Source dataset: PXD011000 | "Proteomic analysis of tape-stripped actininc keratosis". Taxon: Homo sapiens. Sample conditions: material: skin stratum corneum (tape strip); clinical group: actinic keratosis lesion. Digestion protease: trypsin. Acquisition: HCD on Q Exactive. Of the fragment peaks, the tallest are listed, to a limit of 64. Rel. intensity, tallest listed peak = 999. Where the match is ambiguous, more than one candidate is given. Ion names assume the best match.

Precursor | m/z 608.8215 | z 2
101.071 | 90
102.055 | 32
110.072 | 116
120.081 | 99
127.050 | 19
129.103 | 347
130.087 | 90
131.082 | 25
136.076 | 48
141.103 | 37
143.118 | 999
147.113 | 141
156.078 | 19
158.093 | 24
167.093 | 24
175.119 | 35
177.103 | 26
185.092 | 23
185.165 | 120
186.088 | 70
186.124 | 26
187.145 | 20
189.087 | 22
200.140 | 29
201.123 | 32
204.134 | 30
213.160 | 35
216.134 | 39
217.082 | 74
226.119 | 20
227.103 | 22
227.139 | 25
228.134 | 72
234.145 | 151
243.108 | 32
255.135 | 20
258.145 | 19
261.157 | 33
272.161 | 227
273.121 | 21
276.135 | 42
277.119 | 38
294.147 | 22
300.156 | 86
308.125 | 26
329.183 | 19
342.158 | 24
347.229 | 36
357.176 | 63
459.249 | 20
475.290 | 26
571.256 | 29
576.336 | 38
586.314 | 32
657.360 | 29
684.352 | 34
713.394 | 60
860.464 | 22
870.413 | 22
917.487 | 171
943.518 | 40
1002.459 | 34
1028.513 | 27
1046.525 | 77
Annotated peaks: immonium Q at 101.071, immonium E at 102.055, immonium H at 110.072, immonium F at 120.081, y1-H2O at 129.103, y1-NH3 at 130.087, a1 at 143.118, y1 at 147.113, IS internal at 201.123, y2-H2O at 216.134, y2 at 234.145, a2 at 272.161, b2 at 300.156, a3 at 329.183, GFH internal at 342.158, y3 at 347.229, b3 at 357.176, y8++ at 459.249, y4 at 475.290, y5 at 576.336, y6 at 713.394, y7 at 860.464, b7 at 870.413, y8 at 917.487, y9-H2O at 1028.513, y9 at 1046.525
Putative peptide: [Carbamidomethyl]-LEGFHTQISK
Chance of being right: 90%
Not ruled out: none
Modifications: carbamidomethylation on the N-terminus
Elemental formula: C54H85N15O17
Explained intensity: 70%
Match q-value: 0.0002
Species: Homo sapiens
Measured neutral mass: 1215.628 Da
Order not fixed by the main ion series: none